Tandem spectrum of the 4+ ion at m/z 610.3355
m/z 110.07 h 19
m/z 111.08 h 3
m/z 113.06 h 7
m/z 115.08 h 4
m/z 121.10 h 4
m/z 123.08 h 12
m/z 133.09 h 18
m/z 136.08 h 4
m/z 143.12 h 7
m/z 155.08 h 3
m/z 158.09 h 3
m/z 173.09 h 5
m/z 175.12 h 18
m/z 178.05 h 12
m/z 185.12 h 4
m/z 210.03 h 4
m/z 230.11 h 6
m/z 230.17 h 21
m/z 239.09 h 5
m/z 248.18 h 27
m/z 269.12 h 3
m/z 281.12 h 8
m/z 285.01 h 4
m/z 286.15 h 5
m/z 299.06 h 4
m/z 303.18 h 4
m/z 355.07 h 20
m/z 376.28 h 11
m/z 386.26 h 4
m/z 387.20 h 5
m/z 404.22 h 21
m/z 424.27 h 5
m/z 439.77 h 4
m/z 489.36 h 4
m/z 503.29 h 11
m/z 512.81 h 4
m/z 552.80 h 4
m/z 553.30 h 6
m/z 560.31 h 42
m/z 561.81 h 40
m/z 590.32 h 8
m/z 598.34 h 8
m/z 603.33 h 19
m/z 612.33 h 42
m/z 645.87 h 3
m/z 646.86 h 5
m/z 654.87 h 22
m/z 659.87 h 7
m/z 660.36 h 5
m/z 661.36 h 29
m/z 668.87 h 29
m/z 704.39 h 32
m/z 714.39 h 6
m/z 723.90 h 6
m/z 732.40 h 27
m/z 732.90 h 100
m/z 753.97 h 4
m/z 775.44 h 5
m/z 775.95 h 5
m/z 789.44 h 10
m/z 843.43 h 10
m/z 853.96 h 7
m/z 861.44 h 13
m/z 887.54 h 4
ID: [TMT6plex]-IIREHEDTLAGIEATGVTQR, probability 99%
Modified residues: a TMT 6/10/11-plex tag on the N-terminus
Elemental formula: C101[13C]4H177N30[15N]O35
Precursor mass error: +0.0 ppm
Share of listed intensity explained: 70%
Bond coverage: 14 of 19
Measured neutral mass: 2437.313 Da
Explained peaks: 175.12: y1 | 303.18: y2 | 404.22: y3 | 503.29: y4 | 560.31: y5 | 661.36: y6 | 732.40: y7 | 861.44: y8 | 439.77: b5^2 | 561.81: b7^2 | 612.33: b8^2 | 668.87: b9^2 | 704.39: b10^2 | 732.90: b11^2 | 789.44: b12^2 | 853.96: b13^2 | 158.09: y1-17 | 286.15: y2-17 | 387.20: y3-17 | 714.39: y7-18 | 843.43: y8-18 | 552.80: b7-18^2 | 553.30: b7-17^2 | 603.33: b8-18^2 | 659.87: b9-18^2 | 660.36: b9-17^2 | 723.90: b11-18^2 | 155.08: AT-18 internal | 173.09: AT internal | 230.11: TQ internal | 110.07: immonium H | 230.17: whole tag

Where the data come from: The enzyme used for digestion was trypsin.